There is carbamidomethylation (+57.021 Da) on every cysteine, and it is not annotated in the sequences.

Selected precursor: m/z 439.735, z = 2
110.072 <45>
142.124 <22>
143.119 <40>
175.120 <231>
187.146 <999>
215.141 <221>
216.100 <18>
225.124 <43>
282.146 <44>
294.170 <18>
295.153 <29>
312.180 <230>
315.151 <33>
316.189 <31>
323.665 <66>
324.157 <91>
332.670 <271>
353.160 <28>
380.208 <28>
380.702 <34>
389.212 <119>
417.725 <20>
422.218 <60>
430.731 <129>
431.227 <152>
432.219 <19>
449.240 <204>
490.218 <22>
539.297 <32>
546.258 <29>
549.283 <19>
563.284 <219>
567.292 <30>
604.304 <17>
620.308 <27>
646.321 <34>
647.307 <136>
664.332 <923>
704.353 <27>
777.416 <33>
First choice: TLTNHHR
Match probability: 99%
Modifications: none | Calculated monoisotopic mass: 877.4518 Da | Matched intensity: 94% | Bond coverage: 6 of 6 | Taxon: Homo sapiens | Precursor neutral mass: 877.455 Da | Order not shown by the fragments: none
Peak annotations:
- y1, 175.12
- y2, 312.18
- y3, 449.24
- y4, 563.28
- y4++, 282.15
- y5, 664.33
- y5++, 332.67
- y6, 777.42
- y6++, 389.21
- b2, 215.14
- b3, 316.19
- b5, 567.29
- b6, 704.35
- y2-H2O, 294.17
- y2-NH3, 295.15
- y4-NH3, 546.26
- y5-H2O, 646.32
- y5-NH3, 647.31
- y5-H2O++, 323.67
- y5-NH3++, 324.16
- y6-H2O++, 380.21
- y6-NH3++, 380.70
- b5-H2O, 549.28
- a2, 187.15
- a5, 539.30
- prec-H2O++, 430.73
- prec-NH3++, 431.23
- int(TN), 216.10
- int(TNH), 353.16
- int(TNHH), 490.22
- immonium H, 110.07

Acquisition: The sample is from Homo sapiens. How were the ions fragmented? By HCD.